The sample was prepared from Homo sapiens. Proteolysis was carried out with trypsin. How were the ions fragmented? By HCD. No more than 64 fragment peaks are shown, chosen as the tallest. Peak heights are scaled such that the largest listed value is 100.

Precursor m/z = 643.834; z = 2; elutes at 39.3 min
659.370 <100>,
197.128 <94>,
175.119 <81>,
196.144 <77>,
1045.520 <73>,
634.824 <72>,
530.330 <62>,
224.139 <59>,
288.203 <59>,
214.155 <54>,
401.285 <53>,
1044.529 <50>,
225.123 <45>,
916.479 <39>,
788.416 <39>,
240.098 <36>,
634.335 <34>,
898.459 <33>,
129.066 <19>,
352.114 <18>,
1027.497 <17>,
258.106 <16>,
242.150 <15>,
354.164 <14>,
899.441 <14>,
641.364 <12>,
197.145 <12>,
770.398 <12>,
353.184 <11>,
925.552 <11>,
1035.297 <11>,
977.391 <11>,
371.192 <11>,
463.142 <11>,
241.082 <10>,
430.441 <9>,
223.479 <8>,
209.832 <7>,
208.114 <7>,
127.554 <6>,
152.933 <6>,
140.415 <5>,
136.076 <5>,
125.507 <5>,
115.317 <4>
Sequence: QLEQQ[Deamidated]EEILR (confident)
Modified residues: deamidation on Q5
Elemental formula: C54H91N15O21
Intensity explained: 69%
Cleavages seen: 8 of 9
Taxon: Homo sapiens
Matched peaks: 175.119 -> y1, 288.203 -> y2, 401.285 -> y3, 530.330 -> y4, 659.370 -> y5, 788.416 -> y6, 916.479 -> y7, 1045.520 -> y8, 242.150 -> b2, 371.192 -> b3, 641.364 -> y5-H2O, 770.398 -> y6-H2O, 898.459 -> y7-H2O, 899.441 -> y7-NH3, 1027.497 -> y8-H2O, 224.139 -> b2-H2O, 225.123 -> b2-NH3, 353.184 -> b3-H2O, 354.164 -> b3-NH3, 214.155 -> a2, 634.824 -> prec-H2O++, 240.098 -> internal EQ-H2O, 258.106 -> internal EQ